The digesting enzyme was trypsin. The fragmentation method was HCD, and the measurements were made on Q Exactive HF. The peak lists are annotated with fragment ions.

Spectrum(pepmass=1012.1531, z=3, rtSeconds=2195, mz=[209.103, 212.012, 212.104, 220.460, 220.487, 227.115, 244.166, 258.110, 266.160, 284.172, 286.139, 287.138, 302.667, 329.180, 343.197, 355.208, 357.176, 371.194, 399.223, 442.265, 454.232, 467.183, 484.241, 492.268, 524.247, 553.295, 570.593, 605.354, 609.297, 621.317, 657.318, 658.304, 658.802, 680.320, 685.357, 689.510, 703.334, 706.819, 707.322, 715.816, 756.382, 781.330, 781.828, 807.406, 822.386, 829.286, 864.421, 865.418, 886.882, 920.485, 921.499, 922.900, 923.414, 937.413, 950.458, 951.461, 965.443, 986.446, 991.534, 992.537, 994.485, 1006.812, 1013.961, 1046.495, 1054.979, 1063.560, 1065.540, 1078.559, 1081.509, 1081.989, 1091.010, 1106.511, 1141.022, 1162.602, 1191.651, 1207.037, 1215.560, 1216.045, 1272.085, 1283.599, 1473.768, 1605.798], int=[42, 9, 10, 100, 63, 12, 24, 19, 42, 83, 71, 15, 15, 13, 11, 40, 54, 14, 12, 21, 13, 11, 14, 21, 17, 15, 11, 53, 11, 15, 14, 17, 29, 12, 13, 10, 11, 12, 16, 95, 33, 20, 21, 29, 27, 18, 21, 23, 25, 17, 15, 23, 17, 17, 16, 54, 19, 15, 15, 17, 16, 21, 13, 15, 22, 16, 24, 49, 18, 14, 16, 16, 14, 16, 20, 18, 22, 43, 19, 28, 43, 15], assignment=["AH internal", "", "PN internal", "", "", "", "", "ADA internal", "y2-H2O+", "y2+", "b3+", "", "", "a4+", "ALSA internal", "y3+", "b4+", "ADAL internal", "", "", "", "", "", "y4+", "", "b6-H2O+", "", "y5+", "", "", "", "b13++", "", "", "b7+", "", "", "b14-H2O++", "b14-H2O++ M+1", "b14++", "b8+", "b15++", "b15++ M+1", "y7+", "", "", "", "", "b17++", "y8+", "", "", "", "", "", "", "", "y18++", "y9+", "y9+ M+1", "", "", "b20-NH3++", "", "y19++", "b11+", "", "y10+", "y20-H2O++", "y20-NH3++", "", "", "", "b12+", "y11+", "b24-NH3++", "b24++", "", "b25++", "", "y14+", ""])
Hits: {"VADALTNAVAHVDDMPNALSALSDLHAHK, carrying a calcium ion in place of two protons (+37.947 Da) at an undetermined site": 0.90}
Precursor neutral mass: 3033.437 Da